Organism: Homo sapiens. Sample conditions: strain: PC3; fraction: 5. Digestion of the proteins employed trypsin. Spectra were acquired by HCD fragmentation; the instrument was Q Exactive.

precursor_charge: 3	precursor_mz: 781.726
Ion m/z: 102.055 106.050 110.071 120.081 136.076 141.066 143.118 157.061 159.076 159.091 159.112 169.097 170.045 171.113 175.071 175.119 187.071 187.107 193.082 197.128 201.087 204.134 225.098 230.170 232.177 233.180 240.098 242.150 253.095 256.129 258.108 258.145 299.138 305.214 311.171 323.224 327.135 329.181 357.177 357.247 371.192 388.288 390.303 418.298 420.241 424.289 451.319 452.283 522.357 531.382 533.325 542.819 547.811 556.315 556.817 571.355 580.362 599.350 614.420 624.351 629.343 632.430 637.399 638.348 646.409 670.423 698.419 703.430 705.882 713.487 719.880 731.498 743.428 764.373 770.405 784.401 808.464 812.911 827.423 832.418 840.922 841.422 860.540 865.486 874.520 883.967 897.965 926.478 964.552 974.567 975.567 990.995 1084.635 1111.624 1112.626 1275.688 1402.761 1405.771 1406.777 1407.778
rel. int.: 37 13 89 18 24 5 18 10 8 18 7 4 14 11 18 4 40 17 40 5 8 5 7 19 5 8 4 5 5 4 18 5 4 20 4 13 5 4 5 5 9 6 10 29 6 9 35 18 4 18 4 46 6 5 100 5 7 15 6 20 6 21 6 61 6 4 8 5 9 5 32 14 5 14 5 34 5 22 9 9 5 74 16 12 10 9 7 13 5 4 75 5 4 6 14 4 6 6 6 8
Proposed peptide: [+304.2071]-ILTVEDHYYEGGIGEAVSS (prob. 0.99)
Mods: a TMTpro tag on the N-terminus
Elemental formula: C98[13C]7H160N22[15N]2O36
Calculated mass: 2342.1603 Da
Backbone bonds with an ion: 17 of 18
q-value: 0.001
Source protein: Transketolase (TKT, P29401)
Taxon: Homo sapiens
Observed mass: 2342.156 Da
Residues whose order the peaks leave open: A16-V17
Annotated peaks: imm. E = 102.055, y1 = 106.050, imm. H = 110.071, imm. Y = 136.076, int GI-CO = 143.118, int EG-CO = 159.076, int VS-CO = 159.112, int VS-H2O = 169.097, int GI = 171.113, y2-H2O = 175.071, int EG = 187.071, int VS = 187.107, y2 = 193.082, int EA = 201.087, int DH-CO = 225.098, int GEA-H2O = 240.098, int DH = 253.095, int GEA = 258.108, int AVS = 258.145, int YY-CO = 299.138, whole tag = 305.214, int YY = 327.135, int EGGI = 357.177, int IGEA = 371.192, a1 = 390.303, b1 = 418.298, b2 = 531.382, b7-H2O(2+) = 547.811, b7(2+) = 556.817, b3-H2O = 614.420, b8-H2O(2+) = 629.343, b3 = 632.430, b8(2+) = 638.348, b4-H2O = 713.487, b9(2+) = 719.880, b4 = 731.498, b10(2+) = 784.401, b11(2+) = 812.911, b12-H2O(2+) = 832.418, b12(2+) = 841.422, b5 = 860.540, b13(2+) = 897.965, b14(2+) = 926.478, b6 = 975.567, b15(2+) = 990.995, a7 = 1084.635, b7 = 1112.626, b8 = 1275.688